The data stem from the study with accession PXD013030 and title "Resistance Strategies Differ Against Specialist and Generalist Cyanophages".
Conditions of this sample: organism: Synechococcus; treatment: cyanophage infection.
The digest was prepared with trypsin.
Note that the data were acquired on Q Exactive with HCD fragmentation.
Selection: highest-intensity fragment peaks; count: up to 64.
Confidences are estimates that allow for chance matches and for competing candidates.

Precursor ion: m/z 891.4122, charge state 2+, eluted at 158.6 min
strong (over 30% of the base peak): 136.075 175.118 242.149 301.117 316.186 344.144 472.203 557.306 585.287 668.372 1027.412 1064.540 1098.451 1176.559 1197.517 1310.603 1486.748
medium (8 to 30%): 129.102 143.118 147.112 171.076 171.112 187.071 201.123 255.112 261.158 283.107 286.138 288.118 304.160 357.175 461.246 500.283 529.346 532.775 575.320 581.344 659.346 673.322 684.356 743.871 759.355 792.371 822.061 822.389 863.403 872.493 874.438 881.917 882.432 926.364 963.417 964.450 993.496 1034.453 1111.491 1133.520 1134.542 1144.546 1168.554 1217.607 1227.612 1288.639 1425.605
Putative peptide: DDLQIVATC[+57.0215]M[+15.9949]SLDER, 0.90
Mods: carbamidomethylation on C9 and oxidation on M10; Error: +7.1 ppm; Explained intensity: 34%; Bonds covered: 8 of 14; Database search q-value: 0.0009
Peak assignments: 175.118 (y1) | 304.160 (y2) | 926.364 (y7) | 1027.412 (y8) | 1098.451 (y9) | 1197.517 (y10) | 1310.603 (y11) | 344.144 (b3) | 472.203 (b4) | 585.287 (b5) | 684.356 (b6) | 963.417 (y8-CH4SO) | 1034.453 (y9-CH4SO) | 1133.520 (y10-CH4SO) | 357.175 (internal DLQ)